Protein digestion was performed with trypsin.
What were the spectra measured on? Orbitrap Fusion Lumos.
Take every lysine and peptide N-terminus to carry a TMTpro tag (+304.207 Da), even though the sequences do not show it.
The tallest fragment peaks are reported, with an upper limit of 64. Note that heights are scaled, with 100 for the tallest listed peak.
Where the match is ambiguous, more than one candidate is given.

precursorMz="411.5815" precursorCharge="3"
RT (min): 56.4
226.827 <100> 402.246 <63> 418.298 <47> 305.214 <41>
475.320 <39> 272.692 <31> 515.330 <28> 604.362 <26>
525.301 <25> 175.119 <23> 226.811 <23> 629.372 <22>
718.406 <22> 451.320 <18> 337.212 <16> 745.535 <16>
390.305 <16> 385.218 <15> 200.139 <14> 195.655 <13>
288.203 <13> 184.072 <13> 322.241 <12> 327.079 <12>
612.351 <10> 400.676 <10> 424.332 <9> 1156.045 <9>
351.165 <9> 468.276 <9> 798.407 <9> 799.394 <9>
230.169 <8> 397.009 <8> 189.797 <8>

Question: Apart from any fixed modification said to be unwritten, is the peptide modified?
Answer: No, none.

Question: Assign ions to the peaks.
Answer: 175.119 (y1 +R), 288.203 (y2 +I), 402.246 (y3 +N), 515.330 (y4 +I), 629.372 (y5 +N), 418.298 (b1 +I), 475.320 (b2 +G), 604.362 (b3 +E), 718.406 (b4 +N), 385.218 (y3-NH3), 612.351 (y5-NH3), 798.407 (y7-NH3), 390.305 (a1), 305.214 (whole tag)

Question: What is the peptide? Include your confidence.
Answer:
1. IGENINIR | 99%

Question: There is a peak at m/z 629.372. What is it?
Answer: The peak at m/z 629.372 belongs to y5, i.e. the last 5 residues (NINIR), charge 1+.

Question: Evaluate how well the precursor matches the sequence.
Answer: That is an error of +1.4 ppm, since the calculated m/z is 411.5809.

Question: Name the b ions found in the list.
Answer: b1, b2, b3 and b4.

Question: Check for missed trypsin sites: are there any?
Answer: Missed sites: 0.